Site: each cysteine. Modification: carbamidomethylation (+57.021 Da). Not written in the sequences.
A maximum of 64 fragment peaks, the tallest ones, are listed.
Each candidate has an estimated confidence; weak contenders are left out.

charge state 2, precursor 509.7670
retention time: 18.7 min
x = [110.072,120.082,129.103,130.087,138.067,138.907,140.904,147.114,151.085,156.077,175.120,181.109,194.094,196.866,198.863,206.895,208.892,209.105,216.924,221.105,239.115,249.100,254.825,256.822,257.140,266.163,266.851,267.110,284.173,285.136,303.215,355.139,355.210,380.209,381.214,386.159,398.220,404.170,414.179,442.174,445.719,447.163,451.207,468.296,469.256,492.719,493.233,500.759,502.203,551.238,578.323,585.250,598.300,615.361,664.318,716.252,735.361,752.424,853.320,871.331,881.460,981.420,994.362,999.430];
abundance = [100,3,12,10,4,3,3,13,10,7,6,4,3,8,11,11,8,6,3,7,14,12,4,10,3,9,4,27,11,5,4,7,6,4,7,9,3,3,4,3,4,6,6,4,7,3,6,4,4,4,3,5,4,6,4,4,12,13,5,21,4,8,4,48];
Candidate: HEHFLAHK
Certainty: near certain
PTMs: none
Molecular formula: C47H67N15O11
Precursor mass error: +4.9 ppm
Intensity explained: 54%
Bonds covered: 7 of 7
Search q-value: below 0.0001
Protein match: Sterol 24-C-methyltransferase (ERG6, O74198)
Position in protein: 110-117
Species: Candida albicans
Stretches of unproven order: none
Peak labels: 110.072 (immonium H), 120.082 (immonium F), 129.103 (y1-H2O), 130.087 (y1-NH3), 147.114 (y1), 181.109 (internal AH-CO), 209.105 (internal AH), 239.115 (a2), 249.100 (b2-H2O), 257.140 (internal HF-CO), 266.163 (y2-H2O), 267.110 (b2), 284.173 (y2), 285.136 (internal HF), 355.210 (y3), 386.159 (b3-H2O), 398.220 (internal HFL), 404.170 (b3), 414.179 (internal EHF), 468.296 (y4), 469.256 (internal HFLA), 500.759 (p-H2O++), 551.238 (b4), 615.361 (y5), 664.318 (b5), 735.361 (b6), 752.424 (y6), 881.460 (y7)

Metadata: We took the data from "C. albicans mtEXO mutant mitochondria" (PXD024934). Sample from Candida albicans. Experimental condition: material: isolated mitochondria; extract: FASP trypsin digest. Proteolytic enzyme: trypsin. The instrument in this experiment was LTQ Orbitrap Elite; ions were fragmented by HCD.